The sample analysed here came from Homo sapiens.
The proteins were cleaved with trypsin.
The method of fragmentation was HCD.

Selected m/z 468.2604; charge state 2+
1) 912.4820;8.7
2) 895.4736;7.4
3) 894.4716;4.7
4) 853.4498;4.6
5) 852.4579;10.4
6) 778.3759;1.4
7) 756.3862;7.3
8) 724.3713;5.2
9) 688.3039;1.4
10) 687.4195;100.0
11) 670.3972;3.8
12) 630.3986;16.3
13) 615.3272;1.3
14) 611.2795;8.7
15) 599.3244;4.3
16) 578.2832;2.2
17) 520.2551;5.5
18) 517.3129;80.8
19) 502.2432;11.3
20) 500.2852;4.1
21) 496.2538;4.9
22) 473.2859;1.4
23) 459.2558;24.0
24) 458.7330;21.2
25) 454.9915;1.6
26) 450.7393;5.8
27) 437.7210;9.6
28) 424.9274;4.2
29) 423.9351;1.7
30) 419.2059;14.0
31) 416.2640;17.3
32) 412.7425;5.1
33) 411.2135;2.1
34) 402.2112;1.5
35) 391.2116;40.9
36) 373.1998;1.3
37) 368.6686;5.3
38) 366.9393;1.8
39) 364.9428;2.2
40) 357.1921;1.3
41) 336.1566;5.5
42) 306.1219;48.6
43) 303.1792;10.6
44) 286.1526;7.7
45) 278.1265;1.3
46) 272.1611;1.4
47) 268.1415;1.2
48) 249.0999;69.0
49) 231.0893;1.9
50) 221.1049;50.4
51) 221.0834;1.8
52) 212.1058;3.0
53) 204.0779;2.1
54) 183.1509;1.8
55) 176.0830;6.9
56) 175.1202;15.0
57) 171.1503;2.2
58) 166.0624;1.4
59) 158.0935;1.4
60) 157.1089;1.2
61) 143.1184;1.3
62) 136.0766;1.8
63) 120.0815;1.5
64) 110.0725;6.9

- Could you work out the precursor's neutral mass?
  By the relation M = (m/z − 1.00728) × 2, M is 934.506 Da.

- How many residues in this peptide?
  8 residues.

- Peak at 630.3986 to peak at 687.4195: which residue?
  Gap 57.0209: glycine (G), residue mass 57.0215.

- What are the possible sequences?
  [Gln->pyro-Glu]-QHGITLQR
Est. probability: 0.99

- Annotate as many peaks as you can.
  110.0725 is imm(H), 157.1089 is y1-H2O, 158.0935 is y1-NH3, 175.1202 is y1, 221.1049 is a2, 231.0893 is b2-H2O, 249.0999 is b2, 272.1611 is internal GIT, 278.1265 is a3, 286.1526 is y2-NH3, 303.1792 is y2, 306.1219 is b3, 391.2116 is a4, 412.7425 is y7++, 416.2640 is y3, 419.2059 is b4, 459.2558 is precursor-H2O++, 500.2852 is y4-NH3, 502.2432 is b5-H2O, 517.3129 is y4, 520.2551 is b5, 615.3272 is b6-H2O, 630.3986 is y5, 670.3972 is y6-NH3, 687.4195 is y6

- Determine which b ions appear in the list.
  b2, b3, b4 and b5.

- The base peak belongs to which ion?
  m/z: 687.4195 | Ion: y6 | Description: the last 6 residues (GITLQR), charge 1+

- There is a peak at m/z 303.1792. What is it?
  m/z 303.1792, ion y2, the last 2 residues (QR), charge 1+.

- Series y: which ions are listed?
  y1, y2, y3, y4, y5, y6 and y7.